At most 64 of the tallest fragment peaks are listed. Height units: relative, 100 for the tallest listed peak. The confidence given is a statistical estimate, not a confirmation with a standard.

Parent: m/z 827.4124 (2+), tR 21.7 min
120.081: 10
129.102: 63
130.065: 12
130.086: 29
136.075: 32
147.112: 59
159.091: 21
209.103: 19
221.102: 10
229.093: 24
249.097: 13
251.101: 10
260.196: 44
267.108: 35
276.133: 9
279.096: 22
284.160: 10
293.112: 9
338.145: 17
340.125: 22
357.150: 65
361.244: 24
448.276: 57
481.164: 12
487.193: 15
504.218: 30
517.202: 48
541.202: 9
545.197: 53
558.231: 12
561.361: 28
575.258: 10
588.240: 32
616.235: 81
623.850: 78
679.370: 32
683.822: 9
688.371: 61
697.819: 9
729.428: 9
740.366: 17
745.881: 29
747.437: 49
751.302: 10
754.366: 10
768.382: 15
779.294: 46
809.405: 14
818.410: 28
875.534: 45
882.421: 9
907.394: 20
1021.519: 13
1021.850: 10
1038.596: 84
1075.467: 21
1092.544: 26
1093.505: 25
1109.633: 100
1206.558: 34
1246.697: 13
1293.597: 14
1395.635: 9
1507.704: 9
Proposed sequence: YDEHAYKWLSTLK
Estimated confidence: fairly confident
PTMs: none | Elemental formula: C78H112N18O22 | Calculated monoisotopic mass: 1652.8199 Da | Explained intensity: 77% | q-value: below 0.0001 | Observed mass: 1652.810 Da | Order not shown by the fragments: none
Assignments:
120.081: 10 [?]
129.102: 63 [y1-H2O]
130.065: 12 [?]
130.086: 29 [y1-NH3]
136.075: 32 [imm Y]
147.112: 59 [y1]
159.091: 21 [imm W]
209.103: 19 [int. HA]
221.102: 10 [?]
229.093: 24 [?]
249.097: 13 [int. EH-H2O]
251.101: 10 [a2]
260.196: 44 [y2]
267.108: 35 [int. EH]
276.133: 9 [?]
279.096: 22 [b2]
284.160: 10 [?]
293.112: 9 [?]
338.145: 17 [int. EHA]
340.125: 22 [?]
357.150: 65 [?]
361.244: 24 [y3]
448.276: 57 [y4]
481.164: 12 [?]
487.193: 15 [?]
504.218: 30 [?]
517.202: 48 [a4]
541.202: 9 [?]
545.197: 53 [b4]
558.231: 12 [?]
561.361: 28 [y5]
575.258: 10 [?]
588.240: 32 [a5]
616.235: 81 [b5]
623.850: 78 [y10^2]
679.370: 32 [y11-H2O^2]
683.822: 9 [?]
688.371: 61 [y11^2]
697.819: 9 [b11^2]
729.428: 9 [y6-H2O]
740.366: 17 [?]
745.881: 29 [y12^2]
747.437: 49 [y6]
751.302: 10 [a6]
754.366: 10 [b12^2]
768.382: 15 [?]
779.294: 46 [b6]
809.405: 14 [?]
818.410: 28 [precursor-H2O^2]
875.534: 45 [y7]
882.421: 9 [?]
907.394: 20 [b7]
1021.519: 13 [?]
1021.850: 10 [?]
1038.596: 84 [y8]
1075.467: 21 [b8-H2O]
1092.544: 26 [?]
1093.505: 25 [?]
1109.633: 100 [y9]
1206.558: 34 [b9]
1246.697: 13 [y10]
1293.597: 14 [b10]
1395.635: 9 [?]
1507.704: 9 [b12]

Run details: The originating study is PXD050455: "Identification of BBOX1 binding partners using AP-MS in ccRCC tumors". Sample organism: Homo sapiens. Conditions of this sample: material: cell-derived xenograft tumor; extract: HA-agarose immunoprecipitate, tryptic digest. Protein digestion was performed with trypsin. Acquired on Q Exactive HF with HCD.